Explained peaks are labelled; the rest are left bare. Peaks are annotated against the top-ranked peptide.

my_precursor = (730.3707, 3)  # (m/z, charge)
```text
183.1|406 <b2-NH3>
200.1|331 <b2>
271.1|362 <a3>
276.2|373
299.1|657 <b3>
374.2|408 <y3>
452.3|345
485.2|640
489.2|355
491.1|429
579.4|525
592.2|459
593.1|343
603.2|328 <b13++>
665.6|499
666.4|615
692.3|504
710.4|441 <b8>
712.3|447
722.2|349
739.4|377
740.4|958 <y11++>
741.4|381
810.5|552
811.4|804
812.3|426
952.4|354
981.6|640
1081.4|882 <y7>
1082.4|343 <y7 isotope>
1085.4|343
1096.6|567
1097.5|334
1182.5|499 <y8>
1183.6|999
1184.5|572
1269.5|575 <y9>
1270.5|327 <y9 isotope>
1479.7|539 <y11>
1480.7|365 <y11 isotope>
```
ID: QAVLGAGLPISTPC(gsh)TTINK (confidence 35%); else something unlisted (confidence 65%)

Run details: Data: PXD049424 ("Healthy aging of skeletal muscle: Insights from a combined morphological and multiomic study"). Origin (species): Homo sapiens. Cryosections lysed in SDS buffer with sonication, reduced (TCEP), alkylated (IAA), S-Trap trypsin digestion; nano-LC C18 120 min gradient, DIA acquisition on Orbitrap with iRT standards; MaxQuant library-based LFQ. The peptides result from digestion with trypsin. MS2 spectra: HCD, acquired on Orbitrap Fusion Lumos. Fragment m/z values are accurate only to about 0.5.